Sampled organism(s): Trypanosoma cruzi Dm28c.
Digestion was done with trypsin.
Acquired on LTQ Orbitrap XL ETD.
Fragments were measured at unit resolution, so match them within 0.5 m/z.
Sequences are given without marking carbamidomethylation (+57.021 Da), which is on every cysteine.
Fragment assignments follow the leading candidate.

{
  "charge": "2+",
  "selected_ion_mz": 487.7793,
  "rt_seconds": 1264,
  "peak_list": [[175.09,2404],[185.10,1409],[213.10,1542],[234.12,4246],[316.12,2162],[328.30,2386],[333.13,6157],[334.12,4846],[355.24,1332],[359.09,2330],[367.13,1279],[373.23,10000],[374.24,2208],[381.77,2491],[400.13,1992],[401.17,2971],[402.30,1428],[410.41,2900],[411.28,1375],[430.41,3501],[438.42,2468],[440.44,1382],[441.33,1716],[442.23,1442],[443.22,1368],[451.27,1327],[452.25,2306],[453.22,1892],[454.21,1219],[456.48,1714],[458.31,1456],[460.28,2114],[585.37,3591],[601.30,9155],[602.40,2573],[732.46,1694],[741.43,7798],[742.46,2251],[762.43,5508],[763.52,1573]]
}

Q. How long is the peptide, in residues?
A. A total of 9 residues.

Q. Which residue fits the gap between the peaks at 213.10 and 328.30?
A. A gap of 115.20 fits aspartate (D), residue mass 115.03.

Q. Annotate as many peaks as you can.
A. y2 (234.12); y7 (762.43); y7^2 (381.77); y8^2 (438.42); b2 (213.10); b3 (328.30); b4 (441.33); b7 (741.43); a2 (185.10); b7 isotope (742.46); y7 isotope (763.52)

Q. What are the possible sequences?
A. VIDLKGDSK (confident)

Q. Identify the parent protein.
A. ATP synthase subunit beta (TCDM_08090, V5B8F9), residues 229 to 237.

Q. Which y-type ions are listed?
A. y2, y7 and y8.

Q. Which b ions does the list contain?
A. b2, b3, b4 and b7.

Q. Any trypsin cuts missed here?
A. 1 skipped, after K5.